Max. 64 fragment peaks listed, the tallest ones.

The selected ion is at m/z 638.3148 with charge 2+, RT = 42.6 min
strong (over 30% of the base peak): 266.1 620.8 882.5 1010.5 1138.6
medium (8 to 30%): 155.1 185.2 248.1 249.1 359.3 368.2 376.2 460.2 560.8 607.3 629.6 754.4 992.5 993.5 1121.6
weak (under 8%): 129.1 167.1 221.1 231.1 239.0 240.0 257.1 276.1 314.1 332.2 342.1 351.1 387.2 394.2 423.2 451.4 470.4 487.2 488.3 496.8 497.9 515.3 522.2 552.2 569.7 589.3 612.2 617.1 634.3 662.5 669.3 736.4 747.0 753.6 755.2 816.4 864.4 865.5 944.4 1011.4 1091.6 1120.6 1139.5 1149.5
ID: HQQQFFQFR[+10.0083]
Certainty: 99%
Elemental formula: C53[13C]6H80N14[15N]4O14
Theoretical neutral mass: 1274.6184 Da
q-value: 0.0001
Source protein: Beta-galactosidase (lacZ, P00722)
Position in protein: 623-631
Order not shown by the fragments: none
Matched peaks:
y1-H2O	167.1
y1	185.2
b2-H2O	248.1
b2-NH3	249.1
b2	266.1
y2	332.2
b3-H2O	376.2
b3	394.2
y3	460.2
b4	522.2
y4-H2O	589.3
y4	607.3
p-H2O²⁺	629.6
b5	669.3
y5-H2O	736.4
y5	754.4
b6	816.4
y6-H2O	864.4
y6-NH3	865.5
y6	882.5
b7	944.4
y7-H2O	992.5
y7-NH3	993.5
y7	1010.5
y7 iso1	1011.4
b8	1091.6
y8-H2O	1120.6
y8-NH3	1121.6
y8	1138.6
y8 iso1	1139.5

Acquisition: Taxonomy: Homo sapiens. Peptides were generated by digestion with trypsin. Spectra were recorded on Orbitrap Ascend using HCD fragmentation. Fragment m/z values are accurate only to about 0.5.